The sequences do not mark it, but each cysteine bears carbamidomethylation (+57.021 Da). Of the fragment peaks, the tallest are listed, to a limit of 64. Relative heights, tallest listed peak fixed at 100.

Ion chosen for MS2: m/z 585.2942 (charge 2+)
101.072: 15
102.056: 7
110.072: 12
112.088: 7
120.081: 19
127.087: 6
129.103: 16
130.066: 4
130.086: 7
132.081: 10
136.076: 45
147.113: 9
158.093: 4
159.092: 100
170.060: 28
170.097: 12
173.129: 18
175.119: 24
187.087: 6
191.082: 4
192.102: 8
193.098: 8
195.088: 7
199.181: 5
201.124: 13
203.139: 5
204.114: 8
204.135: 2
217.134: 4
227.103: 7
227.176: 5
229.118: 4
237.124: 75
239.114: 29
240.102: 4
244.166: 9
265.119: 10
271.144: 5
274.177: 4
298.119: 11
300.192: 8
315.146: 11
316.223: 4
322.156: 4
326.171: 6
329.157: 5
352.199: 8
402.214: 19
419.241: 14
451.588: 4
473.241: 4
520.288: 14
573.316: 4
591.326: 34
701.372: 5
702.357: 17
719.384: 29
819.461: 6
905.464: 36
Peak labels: 101.072 -> imm(Q), 112.088 -> imm(R-NH3), 120.081 -> imm(F), 136.076 -> imm(Y), 158.093 -> y1-NH3, 159.092 -> imm(W), 175.119 -> y1, 237.124 -> a2, 265.119 -> b2, 315.146 -> internal WQ, 402.214 -> y3-NH3, 419.241 -> y3, 520.288 -> y4, 573.316 -> y5-H2O, 591.326 -> y5, 701.372 -> y6-H2O, 702.357 -> y6-NH3, 719.384 -> y6, 905.464 -> y7
Best hit: TYWQATPFR (99%)
Mass error: +6.2 ppm
Matched intensity: 60%
Cleavages seen: 6 of 8
Precursor neutral mass: 1168.574 Da
Termini: one end was not made by the enzyme

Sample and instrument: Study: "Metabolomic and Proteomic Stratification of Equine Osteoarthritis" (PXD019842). The sample comes from Equus caballus. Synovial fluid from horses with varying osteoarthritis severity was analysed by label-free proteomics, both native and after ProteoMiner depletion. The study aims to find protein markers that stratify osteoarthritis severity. Conditions of this sample: material: synovial fluid; extract: ProteoMiner depleted. The digesting enzyme was trypsin. Analysis was carried out on Q Exactive.